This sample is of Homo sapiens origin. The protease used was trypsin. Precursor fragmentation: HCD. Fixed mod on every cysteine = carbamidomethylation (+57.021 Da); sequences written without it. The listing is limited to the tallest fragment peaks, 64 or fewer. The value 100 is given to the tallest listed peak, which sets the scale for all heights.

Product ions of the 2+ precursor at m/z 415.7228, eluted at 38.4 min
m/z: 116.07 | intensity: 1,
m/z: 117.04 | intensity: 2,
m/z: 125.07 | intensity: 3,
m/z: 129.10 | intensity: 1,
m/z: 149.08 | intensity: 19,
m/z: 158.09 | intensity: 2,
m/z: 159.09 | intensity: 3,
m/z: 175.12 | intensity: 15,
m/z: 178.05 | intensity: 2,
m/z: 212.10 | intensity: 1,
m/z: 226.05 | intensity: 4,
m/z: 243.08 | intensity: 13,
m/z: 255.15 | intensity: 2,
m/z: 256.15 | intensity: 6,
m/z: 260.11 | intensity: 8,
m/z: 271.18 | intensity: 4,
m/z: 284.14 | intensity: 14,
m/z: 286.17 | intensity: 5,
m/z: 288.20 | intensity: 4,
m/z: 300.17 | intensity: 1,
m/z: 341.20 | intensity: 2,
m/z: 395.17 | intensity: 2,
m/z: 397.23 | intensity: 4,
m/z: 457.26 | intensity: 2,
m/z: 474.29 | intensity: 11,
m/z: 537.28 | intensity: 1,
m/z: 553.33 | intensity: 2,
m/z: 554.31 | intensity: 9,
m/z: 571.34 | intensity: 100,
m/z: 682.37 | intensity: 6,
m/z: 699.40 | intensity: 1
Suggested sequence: MQPWLR (99%)
Error: +5.0 ppm
Backbone bonds with an ion: 5 of 5
Protein: Complement C2 (C2, P06681)
Residues: 735-740
Measured neutral mass: 829.431 Da
Fragment annotation: y1-NH3 = 158.09, immonium W = 159.09, y1 = 175.12, b2-NH3 = 243.08, internal PW-CO = 256.15, b2 = 260.11, y2-NH3 = 271.18, internal PW = 284.14, y4²⁺ = 286.17, y2 = 288.20, internal WL = 300.17, internal PWL = 397.23, y3-NH3 = 457.26, y3 = 474.29, y4-H2O = 553.33, y4-NH3 = 554.31, y4 = 571.34, y5-NH3 = 682.37, y5 = 699.40